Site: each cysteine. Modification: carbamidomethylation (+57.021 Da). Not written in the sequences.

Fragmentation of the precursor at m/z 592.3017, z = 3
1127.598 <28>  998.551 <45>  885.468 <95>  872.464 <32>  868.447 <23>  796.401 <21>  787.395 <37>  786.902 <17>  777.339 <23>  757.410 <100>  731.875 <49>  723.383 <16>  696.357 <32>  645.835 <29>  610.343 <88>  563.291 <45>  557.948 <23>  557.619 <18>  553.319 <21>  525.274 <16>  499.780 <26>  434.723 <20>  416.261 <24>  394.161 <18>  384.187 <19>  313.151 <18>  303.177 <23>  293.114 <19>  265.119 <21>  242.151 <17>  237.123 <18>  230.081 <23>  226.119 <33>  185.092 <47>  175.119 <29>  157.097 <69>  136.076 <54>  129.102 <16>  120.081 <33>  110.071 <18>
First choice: SPQATYEIQFGHLQR, 99%
PTMs: none
Elemental formula: C79H119N23O24
Monoisotopic mass: 1773.8798 Da
Bonds covered: 14 of 14
Organism: Mus musculus
Neutral mass: 1773.883 Da
Residues whose order the peaks leave open: none
Annotation:
110.071: immonium H
120.081: immonium F
136.076: immonium Y
157.097: a2
175.119: y1
185.092: b2
226.119: int(PQ)
237.123: int(TY-CO)
242.151: int(IQ)
265.119: int(TY)
293.114: int(YE)
303.177: y2
313.151: b3
384.187: b4
394.161: int(TYE)
416.261: y3
434.723: y7-NH3++
499.780: y8++
553.319: y4
563.291: y14+++
610.343: y5
645.835: y10++
696.357: y11++
731.875: y12++
757.410: y6
777.339: b7
786.902: y13-H2O++
787.395: y13-NH3++
868.447: y7-NH3
885.468: y7
998.551: y8
1127.598: y9

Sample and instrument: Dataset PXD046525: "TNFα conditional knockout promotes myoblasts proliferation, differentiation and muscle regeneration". Species of origin: Mus musculus. Recorded for this sample: material: primary myoblasts; genotype: floxed control (Tnf flox); time: 2 days differentiation; extract: cytoplasmic protein fraction. Cleaved with trypsin. For these measurements the instrument was Orbitrap Exploris 480 and fragmentation was done by HCD.